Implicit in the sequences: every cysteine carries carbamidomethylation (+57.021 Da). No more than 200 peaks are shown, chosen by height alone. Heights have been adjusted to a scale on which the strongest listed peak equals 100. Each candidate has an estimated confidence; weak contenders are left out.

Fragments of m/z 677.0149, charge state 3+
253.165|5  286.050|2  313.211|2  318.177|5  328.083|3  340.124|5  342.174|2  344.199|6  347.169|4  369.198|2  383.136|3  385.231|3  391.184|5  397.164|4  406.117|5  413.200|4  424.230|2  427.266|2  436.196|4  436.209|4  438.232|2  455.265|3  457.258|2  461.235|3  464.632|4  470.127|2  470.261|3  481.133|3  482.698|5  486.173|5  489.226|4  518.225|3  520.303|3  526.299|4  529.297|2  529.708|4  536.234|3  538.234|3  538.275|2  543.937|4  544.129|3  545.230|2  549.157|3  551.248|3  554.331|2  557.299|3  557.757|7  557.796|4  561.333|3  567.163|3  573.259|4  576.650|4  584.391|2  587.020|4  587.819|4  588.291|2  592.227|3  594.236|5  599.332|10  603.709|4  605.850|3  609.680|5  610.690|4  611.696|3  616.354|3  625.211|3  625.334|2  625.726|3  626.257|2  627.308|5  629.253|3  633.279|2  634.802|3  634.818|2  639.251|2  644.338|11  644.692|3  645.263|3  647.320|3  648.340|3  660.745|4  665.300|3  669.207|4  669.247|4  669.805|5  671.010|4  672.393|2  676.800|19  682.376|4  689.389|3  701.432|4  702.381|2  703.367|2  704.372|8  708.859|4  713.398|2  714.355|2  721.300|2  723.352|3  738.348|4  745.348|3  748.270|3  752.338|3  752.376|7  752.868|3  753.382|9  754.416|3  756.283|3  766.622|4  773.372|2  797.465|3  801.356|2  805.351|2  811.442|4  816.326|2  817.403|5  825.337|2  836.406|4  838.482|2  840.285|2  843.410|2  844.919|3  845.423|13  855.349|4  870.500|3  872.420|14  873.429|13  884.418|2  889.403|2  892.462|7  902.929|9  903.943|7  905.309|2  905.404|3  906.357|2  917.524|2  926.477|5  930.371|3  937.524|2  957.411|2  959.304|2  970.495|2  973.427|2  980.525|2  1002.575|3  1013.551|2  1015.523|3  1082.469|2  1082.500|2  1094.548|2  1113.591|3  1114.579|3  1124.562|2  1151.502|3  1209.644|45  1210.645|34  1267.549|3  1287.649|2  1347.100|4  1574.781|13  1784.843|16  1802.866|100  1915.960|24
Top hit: LIGGNASEQEITEAGLDRR
Probability: 0.99
Mods: none | Chemical formula: C83H141N27O32 | Bonds covered: 9 of 18 | Taxon: Caulobacter vibrioides
Ions assigned: 313.211 y2-H2O, 344.199 y6(2+), 427.266 a5, 438.232 b5-NH3, 455.265 b5, 526.299 b6, 599.332 y5-NH3, 616.354 y5, 644.338 y11(2+), 671.010 precursor-H2O(3+), 708.859 y12(2+), 752.376 y13(2+), 836.406 y15-NH3(2+), 844.919 y15(2+), 1094.548 b11-H2O, 1574.781 y14, 1784.843 y17-H2O, 1802.866 y17, 1915.960 y18

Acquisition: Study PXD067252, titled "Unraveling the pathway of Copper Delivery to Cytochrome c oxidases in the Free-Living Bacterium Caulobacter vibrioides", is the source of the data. Organism(s): Caulobacter vibrioides NA1000. Experimental condition: strain: NA1000; material: whole cells. Cleavage enzyme: trypsin. The spectra were recorded on timsTOF Pro.